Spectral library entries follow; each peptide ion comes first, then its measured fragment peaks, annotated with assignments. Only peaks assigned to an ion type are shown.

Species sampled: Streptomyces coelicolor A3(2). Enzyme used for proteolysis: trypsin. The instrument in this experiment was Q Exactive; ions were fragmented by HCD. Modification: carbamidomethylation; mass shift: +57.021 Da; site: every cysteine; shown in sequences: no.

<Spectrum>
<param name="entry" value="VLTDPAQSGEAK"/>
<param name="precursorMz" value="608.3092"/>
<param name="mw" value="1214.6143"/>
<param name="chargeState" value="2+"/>
<peak_mz>185.1631 787.3882 129.1012 213.1569 1003.4565 491.2442 297.1539 690.3435 394.1999 404.2133 147.1119 218.1477</peak_mz>
<h>100 89 55 49 28 27 24 13 10 9 9 9</h>
<annotation>"a2" "y8" "y1-H2O" "b2" "y10" "y5" "int(PAQ)" "y7" "y8++" "y4" "y1" "y2"</annotation>
</Spectrum>
Match confidence: firm, 99%

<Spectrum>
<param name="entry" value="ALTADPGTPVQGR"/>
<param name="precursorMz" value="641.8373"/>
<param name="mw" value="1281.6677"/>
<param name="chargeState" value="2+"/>
<peak_mz>811.4354 157.1323 556.3160 185.1270 288.1166 268.1637 173.0909 175.1177 145.0960 714.3832 155.0805 286.1736 256.1273 213.0851 454.2271 197.1267 270.1067 926.4564 158.0912 232.1386 187.0698</peak_mz>
<h>100 28 25 18 16 14 12 10 10 9 9 8 7 7 7 6 6 5 5 5 5</h>
<annotation>"y8" "a2" "y5" "b2" "int(TAD)" "b3-H2O" "int(TA)" "y1" "int(TA-CO)" "y7" "int(PG)" "b3" "int(PGT)" "int(DP)" "b5-H2O" "int(PV)" "int(DPG)" "y9" "y1-NH3" "y2" "int(AD)"</annotation>
</Spectrum>
Match confidence: firm, 99%